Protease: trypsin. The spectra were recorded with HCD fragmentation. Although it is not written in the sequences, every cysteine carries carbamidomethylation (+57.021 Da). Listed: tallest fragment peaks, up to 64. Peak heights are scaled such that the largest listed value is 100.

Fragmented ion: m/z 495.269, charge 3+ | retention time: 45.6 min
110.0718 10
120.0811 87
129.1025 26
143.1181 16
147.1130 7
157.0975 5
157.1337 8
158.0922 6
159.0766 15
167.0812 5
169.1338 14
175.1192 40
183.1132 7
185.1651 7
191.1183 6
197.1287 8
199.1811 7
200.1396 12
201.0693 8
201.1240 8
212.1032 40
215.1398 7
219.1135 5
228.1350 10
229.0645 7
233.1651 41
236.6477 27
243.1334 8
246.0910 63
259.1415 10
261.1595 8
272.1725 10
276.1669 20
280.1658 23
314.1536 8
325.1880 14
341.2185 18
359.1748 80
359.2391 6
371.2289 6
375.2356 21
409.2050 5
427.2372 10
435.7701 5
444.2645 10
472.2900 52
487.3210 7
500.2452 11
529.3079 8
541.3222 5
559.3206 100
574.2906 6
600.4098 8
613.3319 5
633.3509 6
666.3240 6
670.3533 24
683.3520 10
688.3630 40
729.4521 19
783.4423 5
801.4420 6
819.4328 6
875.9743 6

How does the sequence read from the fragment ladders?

The neutral mass of the precursor (m/z 495.269, 3+) is 1482.785 Da.

y series, C-terminal end first, starting from the mass of water plus a proton (19.018):
y1 175.1192: +156.1014 = R
y2 276.1669: +101.0477 = T
y3 375.2356: +99.0687 = V
y4 472.2900: +97.0544 = P
y5 559.3206: +87.0306 = S
y6 688.3630: +129.0424 = E
y7 801.4420: +113.0790 = L/I
From the last y ion to the intact peptide (MH+): 682.35 = a gap, left open

b ladder from the N-terminus, baseline proton = 1.007:
b2 246.0910: +245.0837 = a mass that would fit M + N
b3 359.1748: +113.0838 = L/I
b ion 683.3520: +324.1772 = a gap, left open

Putting the steps together: {245.0837}L{324.1772}LESPVTR. This is not a full sequence. L stands for leucine or isoleucine, which have the same mass.

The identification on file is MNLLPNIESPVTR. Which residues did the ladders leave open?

245.0837 = MN (calculated 245.083)
324.1772 = LPN (calculated 324.180)
Peptide mass: 1482.786 Da (calculated).

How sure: confident, 99%
Peaks accounted for: 175.1192 (y(1)) | 276.1669 (y(2)) | 375.2356 (y(3)) | 472.2900 (y(4)) | 236.6477 (y(4)++) | 559.3206 (y(5)) | 280.1658 (y(5)++) | 688.3630 (y(6)) | 801.4420 (y(7)) | 246.0910 (b(2)) | 359.1748 (b(3)) | 683.3520 (b(6)) | 158.0922 (y(1)-NH3) | 259.1415 (y(2)-NH3) | 228.1350 (y(4)-NH3++) | 670.3533 (y(6)-H2O) | 783.4423 (y(7)-H2O) | 229.0645 (b(2)-NH3) | 666.3240 (b(6)-NH3) | 169.1338 (int(PV-CO)) | 183.1132 (int(VT-H2O)) | 197.1287 (int(PV)) | 201.1240 (int(VT)) | 212.1032 (int(PN)) | 215.1398 (int(IE-CO)) | 243.1334 (int(IE)) | 325.1880 (int(LPN)) | 341.2185 (int(NLL))